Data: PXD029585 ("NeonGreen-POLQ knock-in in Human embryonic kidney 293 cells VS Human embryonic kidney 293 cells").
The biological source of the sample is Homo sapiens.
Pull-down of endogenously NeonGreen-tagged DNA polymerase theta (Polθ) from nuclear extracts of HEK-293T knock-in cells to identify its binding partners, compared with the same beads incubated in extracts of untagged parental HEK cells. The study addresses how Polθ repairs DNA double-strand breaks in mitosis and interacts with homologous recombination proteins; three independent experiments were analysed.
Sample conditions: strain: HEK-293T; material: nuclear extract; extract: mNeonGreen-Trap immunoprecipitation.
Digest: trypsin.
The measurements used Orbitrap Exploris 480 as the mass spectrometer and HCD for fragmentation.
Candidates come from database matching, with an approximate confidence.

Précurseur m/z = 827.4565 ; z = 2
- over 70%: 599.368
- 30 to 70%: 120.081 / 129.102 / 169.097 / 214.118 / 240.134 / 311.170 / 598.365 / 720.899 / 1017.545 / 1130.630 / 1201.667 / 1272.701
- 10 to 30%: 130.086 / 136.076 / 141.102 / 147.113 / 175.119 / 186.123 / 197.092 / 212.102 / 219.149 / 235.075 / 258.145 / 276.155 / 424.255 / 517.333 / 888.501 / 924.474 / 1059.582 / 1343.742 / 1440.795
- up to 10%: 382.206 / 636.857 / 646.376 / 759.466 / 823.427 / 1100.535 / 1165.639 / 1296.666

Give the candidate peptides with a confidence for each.
VNPAAALEELEKIEK
Reliability: 0.99
Could also be: nothing close

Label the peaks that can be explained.
147.113 is y1, 276.155 is y2, 517.333 is y4, 646.376 is y5, 759.466 is y6, 888.501 is y7, 1017.545 is y8, 1130.630 is y9, 1201.667 is y10, 1272.701 is y11, 636.857 is y11++, 1343.742 is y12, 1440.795 is y13, 720.899 is y13++, 214.118 is b2, 311.170 is b3, 382.206 is b4, 129.102 is y1-H2O, 130.086 is y1-NH3, 258.145 is y2-H2O, 197.092 is b2-NH3, 186.123 is a2, 141.102 is internal PA-CO, 169.097 is internal PA, 212.102 is internal NP, 240.134 is internal PAA, 424.255 is internal PAAAL